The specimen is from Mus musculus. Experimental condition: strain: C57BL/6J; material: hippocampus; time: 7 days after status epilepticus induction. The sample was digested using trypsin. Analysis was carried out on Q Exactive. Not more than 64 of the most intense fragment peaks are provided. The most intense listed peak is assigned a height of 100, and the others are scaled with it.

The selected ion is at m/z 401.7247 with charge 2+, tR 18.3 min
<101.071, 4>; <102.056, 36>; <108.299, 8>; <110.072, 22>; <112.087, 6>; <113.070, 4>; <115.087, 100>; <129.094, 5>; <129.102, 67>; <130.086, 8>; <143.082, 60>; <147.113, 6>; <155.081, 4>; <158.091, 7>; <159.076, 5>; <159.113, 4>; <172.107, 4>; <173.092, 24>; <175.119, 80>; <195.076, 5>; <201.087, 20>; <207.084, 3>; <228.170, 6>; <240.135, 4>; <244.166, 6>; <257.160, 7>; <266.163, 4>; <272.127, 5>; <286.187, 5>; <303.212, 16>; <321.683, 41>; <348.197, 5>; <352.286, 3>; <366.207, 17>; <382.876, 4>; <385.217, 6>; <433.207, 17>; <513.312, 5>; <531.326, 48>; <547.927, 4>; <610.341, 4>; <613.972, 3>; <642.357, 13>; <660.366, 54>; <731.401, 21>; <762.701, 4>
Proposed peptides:
1) AAEEVKR [strong]
Mass error: +0.5 ppm | Cleavages seen: 5 of 6 | Protein: Acyl-CoA-binding protein (Dbi, P31786) | Protein positions: 9-15 | Observed mass: 801.435 Da | Residues whose order the peaks leave open: E4-V5
Peak identities:
| m/z | ion |
|---|---|
| 102.056 | immonium E |
| 112.087 | immonium R-NH3 |
| 115.087 | a(2) |
| 143.082 | b(2) |
| 158.091 | y(1)-NH3 |
| 173.092 | internal-AE-CO |
| 175.119 | y(1) |
| 201.087 | internal-AE |
| 228.170 | internal-VK |
| 257.160 | y(4)-H2O^2 |
| 266.163 | y(4)^2 |
| 272.127 | b(3) |
| 286.187 | y(2)-NH3 |
| 303.212 | y(2) |
| 321.683 | y(5)-H2O^2 |
| 366.207 | y(6)^2 |
| 513.312 | y(4)-H2O |
| 531.326 | y(4) |
| 642.357 | y(5)-H2O |
| 660.366 | y(5) |
| 731.401 | y(6) |